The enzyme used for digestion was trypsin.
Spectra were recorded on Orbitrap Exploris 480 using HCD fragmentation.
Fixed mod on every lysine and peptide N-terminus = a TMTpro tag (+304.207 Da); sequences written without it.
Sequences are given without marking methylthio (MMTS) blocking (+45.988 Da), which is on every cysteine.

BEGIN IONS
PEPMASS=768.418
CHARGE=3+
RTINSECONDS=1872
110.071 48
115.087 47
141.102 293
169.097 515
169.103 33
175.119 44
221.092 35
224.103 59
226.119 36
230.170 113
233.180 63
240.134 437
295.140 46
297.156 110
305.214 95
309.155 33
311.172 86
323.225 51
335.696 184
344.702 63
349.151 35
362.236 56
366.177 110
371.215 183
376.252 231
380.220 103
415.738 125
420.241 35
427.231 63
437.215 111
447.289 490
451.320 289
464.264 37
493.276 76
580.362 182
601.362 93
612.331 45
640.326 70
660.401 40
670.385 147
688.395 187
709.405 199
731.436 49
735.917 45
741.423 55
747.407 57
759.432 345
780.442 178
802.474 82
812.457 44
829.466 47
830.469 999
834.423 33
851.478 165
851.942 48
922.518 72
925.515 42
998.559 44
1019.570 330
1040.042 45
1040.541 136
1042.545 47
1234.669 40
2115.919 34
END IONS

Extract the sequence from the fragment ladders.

Given a precursor m/z of 768.418 and a charge of 3+, the neutral mass equals 2302.232 Da.

Starting from water plus a proton (19.018), the y series reads from the C-terminus:
y1 451.320: +432.302 = K(+304.21)
y2 580.362: +129.042 = E
y3 709.405: +129.043 = E
y4 780.442: +71.037 = A
y5 851.478: +71.036 = A
y6 922.518: +71.040 = A
y7 1019.570: +97.052 = P
y(n) 1234.669: +215.099 = a gap that may be N + T, or Q + S (this step gives no order)
The gap from the last y ion to the whole peptide (MH+) is 1068.57, which corresponds to a gap, left open

From the N-terminus, the b series, with one proton (1.007) as its origin:
b1 376.252: +375.245 = A with the terminal +304.21
b2 447.289: +71.037 = A
b4 601.362: +154.073 = a gap that may be G + P (this step gives no order)
b5 688.395: +87.033 = S
b6 759.432: +71.037 = A
b7 830.469: +71.037 = A
b9 998.559: +168.090 = a gap that may be A + P (this step gives no order)

Given the precursor mass, the b ion at 998.559 and the y ion at 1234.669 break bonds that are 71.02 apart: A

Sequence with mass gaps: AA[154.073 Da]SAA[168.090 Da]A[215.099 Da]PAAAEEK.

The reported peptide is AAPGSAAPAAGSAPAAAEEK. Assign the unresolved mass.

154.073 = PG (calculated 154.074)
168.090 = PA (calculated 168.090)
215.099 = GSA (calculated 215.091)
Peptide mass: 2302.241 Da (calculated).

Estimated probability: 0.99
Fragment annotation:
830.469,b7
169.097,AP internal
447.289,b2
240.134,AAP internal
759.432,b6
1019.570,y7
141.102,AP-CO internal
451.320,y1
376.252,b1
709.405,y3
688.395,b5
580.362,y2
780.442,y4
851.478,y5
670.385,b5-H2O
297.156,PAAG internal
305.214,intact tag
601.362,b4
311.172,AAPA internal
802.474,a7
922.518,y6
741.423,b6-H2O
731.436,a6
851.942,y16 2+
998.559,b9
812.457,b7-H2O
660.401,a5
1234.669,y10
226.119,APG internal